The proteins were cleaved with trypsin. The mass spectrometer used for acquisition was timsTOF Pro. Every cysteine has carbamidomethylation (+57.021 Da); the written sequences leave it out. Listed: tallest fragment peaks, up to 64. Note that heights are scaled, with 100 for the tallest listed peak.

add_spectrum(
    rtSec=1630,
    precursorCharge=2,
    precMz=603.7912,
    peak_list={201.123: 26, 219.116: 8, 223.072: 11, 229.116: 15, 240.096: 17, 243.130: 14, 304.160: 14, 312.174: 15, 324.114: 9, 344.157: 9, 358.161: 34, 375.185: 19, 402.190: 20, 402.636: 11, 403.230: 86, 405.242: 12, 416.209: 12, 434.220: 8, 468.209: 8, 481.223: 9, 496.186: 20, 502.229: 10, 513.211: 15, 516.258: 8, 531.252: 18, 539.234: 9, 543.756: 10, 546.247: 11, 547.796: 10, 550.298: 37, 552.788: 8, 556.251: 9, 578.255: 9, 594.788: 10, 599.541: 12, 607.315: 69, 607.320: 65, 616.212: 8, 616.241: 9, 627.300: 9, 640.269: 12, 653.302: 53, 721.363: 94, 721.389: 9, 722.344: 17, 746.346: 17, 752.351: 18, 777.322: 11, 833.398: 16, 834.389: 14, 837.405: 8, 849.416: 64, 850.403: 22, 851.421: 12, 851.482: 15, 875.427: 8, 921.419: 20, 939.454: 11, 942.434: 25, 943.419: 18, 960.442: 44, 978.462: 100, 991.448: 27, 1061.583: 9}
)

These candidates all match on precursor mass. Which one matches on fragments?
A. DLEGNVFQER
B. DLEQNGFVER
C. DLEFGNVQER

B: DLEQNGFVER. How many b and y ions match? 5 for A, 9 for B and 5 for C.

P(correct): 0.99
Fragment ions: 201.123 [a_2], 229.116 [b_2], 304.160 [y_2], 358.161 [b_3], 403.230 [y_3], 416.209 [y_7-H2O++], 468.209 [b_4-H2O], 481.223 [y_8-NH3++], 550.298 [y_4], 594.788 [prec-H2O++], 607.320 [y_5], 721.363 [y_6], 849.416 [y_7], 960.442 [y_8-H2O], 978.462 [y_8]